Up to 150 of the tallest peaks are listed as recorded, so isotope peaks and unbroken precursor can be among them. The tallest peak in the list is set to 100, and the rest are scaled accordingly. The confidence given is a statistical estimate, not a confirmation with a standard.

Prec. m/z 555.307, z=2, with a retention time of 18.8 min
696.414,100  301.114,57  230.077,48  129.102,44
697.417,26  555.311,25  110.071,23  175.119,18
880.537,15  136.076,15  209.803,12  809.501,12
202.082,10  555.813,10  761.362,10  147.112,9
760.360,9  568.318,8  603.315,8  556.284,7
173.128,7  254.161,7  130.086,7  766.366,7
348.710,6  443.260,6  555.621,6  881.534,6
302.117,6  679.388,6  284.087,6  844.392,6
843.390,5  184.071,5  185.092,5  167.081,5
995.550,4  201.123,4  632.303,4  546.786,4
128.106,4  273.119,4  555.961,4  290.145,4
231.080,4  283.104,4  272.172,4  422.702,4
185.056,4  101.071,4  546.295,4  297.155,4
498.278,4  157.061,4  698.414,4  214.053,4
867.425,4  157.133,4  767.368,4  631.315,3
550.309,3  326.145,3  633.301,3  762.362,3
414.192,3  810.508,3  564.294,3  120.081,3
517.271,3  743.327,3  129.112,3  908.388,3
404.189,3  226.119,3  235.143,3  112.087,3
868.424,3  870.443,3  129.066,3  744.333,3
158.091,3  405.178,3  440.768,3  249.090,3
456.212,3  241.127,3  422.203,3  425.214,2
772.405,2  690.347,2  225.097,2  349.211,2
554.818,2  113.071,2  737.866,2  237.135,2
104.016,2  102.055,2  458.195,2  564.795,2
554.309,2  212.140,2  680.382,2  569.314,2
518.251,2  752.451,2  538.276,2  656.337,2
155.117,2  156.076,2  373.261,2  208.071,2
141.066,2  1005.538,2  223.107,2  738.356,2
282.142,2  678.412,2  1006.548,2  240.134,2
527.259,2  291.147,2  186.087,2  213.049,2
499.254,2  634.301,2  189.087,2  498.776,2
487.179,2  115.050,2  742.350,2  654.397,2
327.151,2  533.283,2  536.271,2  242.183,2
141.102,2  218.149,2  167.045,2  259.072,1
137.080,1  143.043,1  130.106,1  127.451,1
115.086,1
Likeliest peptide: NDAIPRPQAK
Chance of being right: 99%
Modified residues: none | Elemental formula: C47H80N16O15 | Calculated mass: 1108.5989 Da | Intensity explained: 52% | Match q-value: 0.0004 | Neutral mass: 1108.599 Da | Stretches of unproven order: P5-R6, P7-Q8
Fragment annotation:
101.071: imm. Q
112.087: imm. R-NH3
129.102: y1-H2O
129.112: imm. R
130.086: y1-NH3
130.106: y1-H2O isotope
147.112: y1
201.123: y2-NH3
202.082: a2
213.049: b2-NH3
218.149: y2
226.119: int PQ
230.077: b2
231.080: b2 isotope
254.161: int PR
273.119: a3
283.104: b3-H2O
284.087: b3-NH3
297.155: int PQA
301.114: b3
302.117: b3 isotope
348.710: y6 2+
349.211: y6 2+ isotope
414.192: b4
440.768: y8 2+
443.260: y4
498.278: y9 2+
498.776: y9 2+ isotope
546.295: parent-H2O 2+
546.786: parent-NH3 2+
550.309: int PRPQA
679.388: y6-NH3
696.414: y6
697.417: y6 isotope
809.501: y7
810.508: y7 isotope
880.537: y8
881.534: y8 isotope
995.550: y9

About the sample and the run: Peptides were produced with trypsin as the protease. Which instrument? Q Exactive HF.